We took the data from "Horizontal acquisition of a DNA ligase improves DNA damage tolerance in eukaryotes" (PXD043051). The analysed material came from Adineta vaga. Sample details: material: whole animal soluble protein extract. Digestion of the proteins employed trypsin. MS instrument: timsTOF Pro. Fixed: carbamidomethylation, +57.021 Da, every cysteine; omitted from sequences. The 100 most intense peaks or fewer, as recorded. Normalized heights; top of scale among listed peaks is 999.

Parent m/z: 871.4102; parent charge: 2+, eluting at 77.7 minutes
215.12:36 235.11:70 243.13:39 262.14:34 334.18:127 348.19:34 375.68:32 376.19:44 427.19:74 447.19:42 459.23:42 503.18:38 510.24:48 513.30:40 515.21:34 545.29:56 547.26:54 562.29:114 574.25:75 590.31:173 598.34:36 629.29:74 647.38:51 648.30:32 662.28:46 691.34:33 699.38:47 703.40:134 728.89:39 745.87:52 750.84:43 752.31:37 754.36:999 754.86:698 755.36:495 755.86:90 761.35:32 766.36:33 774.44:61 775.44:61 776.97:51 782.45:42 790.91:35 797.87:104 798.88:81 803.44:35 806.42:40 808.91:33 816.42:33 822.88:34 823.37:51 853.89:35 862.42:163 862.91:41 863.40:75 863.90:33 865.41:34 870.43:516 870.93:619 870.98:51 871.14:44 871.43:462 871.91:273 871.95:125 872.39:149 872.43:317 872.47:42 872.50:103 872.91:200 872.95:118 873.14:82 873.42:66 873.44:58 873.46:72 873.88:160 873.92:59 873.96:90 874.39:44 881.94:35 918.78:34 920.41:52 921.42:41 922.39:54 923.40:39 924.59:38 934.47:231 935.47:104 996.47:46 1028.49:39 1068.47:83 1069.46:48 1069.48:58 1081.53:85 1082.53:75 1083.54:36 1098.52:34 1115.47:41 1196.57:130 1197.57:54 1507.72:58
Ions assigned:
y2+ +DK	262.14
y5+ +SQL	590.31
y6+ +L	703.40
y7+ +A	774.44
y8+ +C	934.47
y9+ +F	1081.53
y10+ +D	1196.57
y13+ +PDV	1507.72
y13++	754.36
y14++ +S	797.87
b2+ +FS	235.11
b4+ +PD	447.19
y8-NH3++	459.23
prec-H2O++	862.42
prec-NH3++	862.91
int(PDVDF)	574.25
y13++ iso1	754.86
y13++ iso2	755.36
y13++ iso3	755.86
y7+ iso1	775.44
y8+ iso1	935.47
y9+ iso1	1082.53
y9+ iso2	1083.54
y10+ iso1	1197.57
What it could be: {"FSPDVDFCALSQLDK": "99%"}
Modifications: only the fixed ones
Formula: C77H116N18O26S
Monoisotopic mass: 1740.8029 Da
Explained intensity: 39%
Backbone bonds with an ion: 10 of 14
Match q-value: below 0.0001
Order taken from the database: P3-D4, S11-L13, D14-K15